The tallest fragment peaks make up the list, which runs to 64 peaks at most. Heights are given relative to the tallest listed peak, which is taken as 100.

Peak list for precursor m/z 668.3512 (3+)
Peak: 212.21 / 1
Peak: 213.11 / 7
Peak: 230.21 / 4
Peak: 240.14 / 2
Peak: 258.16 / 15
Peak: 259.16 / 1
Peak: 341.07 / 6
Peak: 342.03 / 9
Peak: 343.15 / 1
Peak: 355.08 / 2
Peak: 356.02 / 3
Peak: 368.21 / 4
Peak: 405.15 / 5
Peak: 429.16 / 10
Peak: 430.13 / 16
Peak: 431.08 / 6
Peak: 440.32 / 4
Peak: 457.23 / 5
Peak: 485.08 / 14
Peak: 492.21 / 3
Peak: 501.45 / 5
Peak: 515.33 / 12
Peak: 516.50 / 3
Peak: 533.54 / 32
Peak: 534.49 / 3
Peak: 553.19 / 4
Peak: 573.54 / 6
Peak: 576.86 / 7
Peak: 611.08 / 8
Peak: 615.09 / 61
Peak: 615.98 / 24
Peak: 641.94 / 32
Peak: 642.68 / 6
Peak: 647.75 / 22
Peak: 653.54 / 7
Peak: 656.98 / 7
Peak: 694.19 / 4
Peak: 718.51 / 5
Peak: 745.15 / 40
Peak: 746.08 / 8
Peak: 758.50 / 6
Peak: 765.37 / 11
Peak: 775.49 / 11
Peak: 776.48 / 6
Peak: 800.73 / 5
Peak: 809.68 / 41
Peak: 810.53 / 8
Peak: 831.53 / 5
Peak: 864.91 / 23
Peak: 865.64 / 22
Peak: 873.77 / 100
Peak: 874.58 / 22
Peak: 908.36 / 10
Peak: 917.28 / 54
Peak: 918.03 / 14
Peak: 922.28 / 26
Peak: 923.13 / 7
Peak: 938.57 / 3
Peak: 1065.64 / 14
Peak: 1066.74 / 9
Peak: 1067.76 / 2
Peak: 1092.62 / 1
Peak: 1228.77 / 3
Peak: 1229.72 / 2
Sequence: (+57.02)-LSQEFLYPHLNFPNVK
Estimated confidence: more likely than not, 80%
Observed mass: 2002.032 Da
Fragment matches: a2+ (230.21), b2-H2O+ (240.14), b2+ (258.16), b3-H2O+ (368.21), y4-NH3+ (440.32), y4+ (457.23), y8++ (485.08), b4+ (515.33), b4+ isotope (516.50), y9++ (533.54), y10++ (615.09), y6+ (718.51), y12++ (745.15), b6-NH3+ (758.50), b12-H2O++ or b12-NH3++ (765.37), b6+ (775.49), b6+ isotope (776.48), y13++ (809.68), y7+ (831.53), y14-H2O++ or y14-NH3++ (864.91), y14++ (873.77), y15-H2O++ or y15-NH3++ (908.36), y15++ (917.28), b7+ (938.57), y9+ (1065.64), y9+ isotope (1066.74), y10+ (1228.77), y10+ isotope (1229.72)

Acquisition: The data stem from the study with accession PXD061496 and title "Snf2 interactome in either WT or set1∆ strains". Organism of origin: Saccharomyces cerevisiae. Sample conditions: material: Snf2-GFP affinity purification; extract: GFP nanobody pull-down, in-gel trypsin digest. Peptides were generated by digestion with trypsin. Instrument | Orbitrap Fusion. MS2 resolution: low (0.5 m/z tolerance).